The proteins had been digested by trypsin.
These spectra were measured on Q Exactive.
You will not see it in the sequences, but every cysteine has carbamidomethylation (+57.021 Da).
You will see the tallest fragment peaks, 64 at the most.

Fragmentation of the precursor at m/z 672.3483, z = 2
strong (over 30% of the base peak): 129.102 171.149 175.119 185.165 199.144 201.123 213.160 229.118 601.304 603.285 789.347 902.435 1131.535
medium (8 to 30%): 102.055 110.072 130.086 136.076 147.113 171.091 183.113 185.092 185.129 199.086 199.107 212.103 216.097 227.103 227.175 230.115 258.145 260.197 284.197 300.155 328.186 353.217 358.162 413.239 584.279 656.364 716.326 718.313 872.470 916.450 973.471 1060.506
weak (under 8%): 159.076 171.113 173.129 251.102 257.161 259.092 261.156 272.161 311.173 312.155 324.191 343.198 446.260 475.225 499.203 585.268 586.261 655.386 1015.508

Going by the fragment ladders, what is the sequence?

A precursor at m/z 672.3483 with charge 2+ means a neutral mass of 1342.682 Da.

Starting from water plus a proton (19.018), the y series reads from the C-terminus:
y1 175.119: +156.101 = R
y(n) 475.225: +300.106 = a gap that may be H + Y, or N + W (this step gives no order)
y(n) 603.285: +128.060 = Q
y(n) 718.313: +115.028 = D
y(n) 789.347: +71.034 = A
y(n) 902.435: +113.088 = L/I
y(n) 973.471: +71.036 = A
y(n) 1060.506: +87.035 = S
y(n) 1131.535: +71.029 = A
The gap from the last y ion to the whole peptide (MH+) is 212.15, which corresponds to a gap that may be L/I + V (this step gives no order)

Series: b; read from: N-terminus; start: a proton (1.007):
b2 213.160: +212.153 = a gap that may be L/I + V (this step gives no order)
b3 284.197: +71.037 = A

Reading, N- to C-terminus: [gap 212.153]ASALADQ[gap 300.106]R (unresolved stretches are given as masses). L = Leu or Ile.

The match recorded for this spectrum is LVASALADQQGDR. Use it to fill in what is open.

212.153: LV, 212.152 by calculation
300.106: QGD, 300.107 by calculation
The peptide's calculated mass is 1342.684 Da.

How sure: confident
Fragment assignments: 175.119 [y1] | 475.225 [y4] | 603.285 [y5] | 718.313 [y6] | 789.347 [y7] | 902.435 [y8] | 973.471 [y9] | 1060.506 [y10] | 1131.535 [y11] | 213.160 [b2] | 284.197 [b3] | 586.261 [y5-NH3] | 353.217 [b4-H2O] | 185.165 [a2] | 212.103 [int ASA-H2O] | 230.115 [int ASA] | 258.145 [int VAS] | 272.161 [int SAL] | 300.155 [int LAD] | 343.198 [int ASAL]